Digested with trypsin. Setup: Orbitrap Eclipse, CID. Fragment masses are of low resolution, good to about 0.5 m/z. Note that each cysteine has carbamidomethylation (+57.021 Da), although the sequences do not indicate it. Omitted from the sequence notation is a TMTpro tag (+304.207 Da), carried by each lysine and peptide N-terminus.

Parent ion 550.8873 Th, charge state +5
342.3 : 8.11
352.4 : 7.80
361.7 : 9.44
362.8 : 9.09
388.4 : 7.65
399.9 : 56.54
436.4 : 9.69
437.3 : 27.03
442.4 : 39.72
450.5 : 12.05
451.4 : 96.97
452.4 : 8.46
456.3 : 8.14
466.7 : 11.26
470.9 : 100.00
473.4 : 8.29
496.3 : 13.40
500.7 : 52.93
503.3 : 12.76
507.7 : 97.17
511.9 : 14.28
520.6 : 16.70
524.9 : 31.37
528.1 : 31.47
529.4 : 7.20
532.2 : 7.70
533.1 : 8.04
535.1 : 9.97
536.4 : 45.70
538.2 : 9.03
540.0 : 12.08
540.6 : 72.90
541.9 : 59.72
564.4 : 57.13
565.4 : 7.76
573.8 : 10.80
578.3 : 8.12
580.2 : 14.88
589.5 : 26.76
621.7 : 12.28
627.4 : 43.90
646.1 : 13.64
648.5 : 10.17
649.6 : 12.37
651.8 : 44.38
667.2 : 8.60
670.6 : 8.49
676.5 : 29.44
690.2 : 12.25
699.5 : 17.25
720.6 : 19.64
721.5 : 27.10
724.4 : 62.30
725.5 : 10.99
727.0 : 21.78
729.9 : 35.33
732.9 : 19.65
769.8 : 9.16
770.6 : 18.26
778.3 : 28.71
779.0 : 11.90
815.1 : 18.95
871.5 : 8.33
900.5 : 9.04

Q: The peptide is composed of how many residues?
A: The peptide is 17 residues long.

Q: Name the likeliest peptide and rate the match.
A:
  HLQDFHLNGFDHNFCLK [99%]

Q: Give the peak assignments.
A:
342.3  b3²⁺
399.9  b4²⁺
442.4  b1
451.4  y1
452.4  y1 iso1
473.4  b5²⁺
541.9  b6²⁺
564.4  y2
565.4  y2 iso1
627.4  b13³⁺
651.8  y13³⁺
721.5  y9²⁺
724.4  y3
725.5  y3 iso1
729.9  b15³⁺
778.3  y10²⁺
815.1  b11²⁺
871.5  y4